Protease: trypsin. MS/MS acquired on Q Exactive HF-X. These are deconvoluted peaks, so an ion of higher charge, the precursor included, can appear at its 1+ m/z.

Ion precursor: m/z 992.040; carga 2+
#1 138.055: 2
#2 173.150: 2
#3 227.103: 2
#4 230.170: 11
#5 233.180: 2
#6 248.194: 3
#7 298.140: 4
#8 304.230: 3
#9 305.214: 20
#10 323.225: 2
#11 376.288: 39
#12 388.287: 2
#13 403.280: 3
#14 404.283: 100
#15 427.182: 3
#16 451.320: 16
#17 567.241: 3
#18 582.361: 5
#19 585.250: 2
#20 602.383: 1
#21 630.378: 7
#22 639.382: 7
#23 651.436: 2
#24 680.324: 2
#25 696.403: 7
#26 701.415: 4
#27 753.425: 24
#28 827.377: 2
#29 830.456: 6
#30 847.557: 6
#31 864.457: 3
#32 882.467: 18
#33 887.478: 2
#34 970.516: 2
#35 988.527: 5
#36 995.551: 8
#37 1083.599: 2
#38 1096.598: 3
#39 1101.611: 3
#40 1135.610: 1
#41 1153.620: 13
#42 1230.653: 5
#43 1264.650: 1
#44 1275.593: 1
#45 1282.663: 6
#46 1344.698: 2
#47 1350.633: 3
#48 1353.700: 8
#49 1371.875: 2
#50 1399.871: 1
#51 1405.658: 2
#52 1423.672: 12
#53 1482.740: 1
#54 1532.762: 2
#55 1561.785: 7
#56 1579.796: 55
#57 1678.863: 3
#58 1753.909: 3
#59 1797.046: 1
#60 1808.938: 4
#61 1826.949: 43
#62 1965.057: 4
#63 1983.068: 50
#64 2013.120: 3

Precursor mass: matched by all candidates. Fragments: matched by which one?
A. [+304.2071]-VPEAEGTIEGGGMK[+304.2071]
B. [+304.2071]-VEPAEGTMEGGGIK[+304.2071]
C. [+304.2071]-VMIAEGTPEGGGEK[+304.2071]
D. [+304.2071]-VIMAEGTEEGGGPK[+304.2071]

A, i.e. [+304.2071]-VPEAEGTIEGGGMK[+304.2071]. Count the b and y ions that match: 23 for A, 14 for B, 6 for C and 6 for D.

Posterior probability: 99%
Ions assigned:
mz,ion
404.283,b1
1579.796,y13
1983.068,parent
376.288,a1
753.425,y5
305.214,whole tag
882.467,y6
451.320,y1
1153.620,y9
995.551,y7
1353.700,y11
696.403,y4
1561.785,y13-H2O
630.378,b3
639.382,y3
1282.663,y10
830.456,b5
1230.653,b9
582.361,y2
988.527,b7
701.415,b4
298.140,internal-PEA
1096.598,y8
1101.611,b8
427.182,internal-PEAE
864.457,y6-H2O
227.103,internal-PE
585.250,internal-PEAEGT
1532.762,b13
887.478,b6
1083.599,b8-H2O
970.516,b7-H2O
1344.698,b11
602.383,a3
1482.740,y12
1264.650,y10-H2O
1135.610,y9-H2O